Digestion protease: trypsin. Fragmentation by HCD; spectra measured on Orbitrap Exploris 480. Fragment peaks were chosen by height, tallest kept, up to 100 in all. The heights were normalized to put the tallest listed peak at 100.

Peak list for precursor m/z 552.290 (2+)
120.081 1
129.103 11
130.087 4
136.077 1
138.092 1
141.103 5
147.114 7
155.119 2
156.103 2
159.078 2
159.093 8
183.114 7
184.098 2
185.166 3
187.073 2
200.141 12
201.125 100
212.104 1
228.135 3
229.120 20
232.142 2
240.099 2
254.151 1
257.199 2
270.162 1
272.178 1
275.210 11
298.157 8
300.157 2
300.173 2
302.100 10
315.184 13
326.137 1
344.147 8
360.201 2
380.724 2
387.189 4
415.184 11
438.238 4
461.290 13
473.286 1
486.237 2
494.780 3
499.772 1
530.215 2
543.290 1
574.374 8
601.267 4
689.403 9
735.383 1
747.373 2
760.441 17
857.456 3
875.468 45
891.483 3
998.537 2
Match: N[Deamidated]LDADIWKK - 99%
Elemental formula: C50H78N12O16
Residues the ladder does not order: none
Annotated peaks: a2 (201.125); y7 (875.468); b2 (229.120); y6 (760.441); int WK (315.184); y3 (461.290); y2 (275.210); b4 (415.184); y1-H2O (129.103); int DAD (302.100); y5 (689.403); y4 (574.374); immonium W (159.093); b3 (344.147); y1 (147.114); y1-NH3 (130.087); y7(2+) (438.238); a4 (387.189); y8(2+) (494.780); y7-H2O (857.456); int DA (187.073); int DA-CO (159.078); b5 (530.215); y6(2+) (380.724); int ADIW (486.237); y2-H2O (257.199); int LDA (300.157); int IW (300.173); b3-H2O (326.137); prec-H2O(2+) (543.290); int IW-CO (272.178)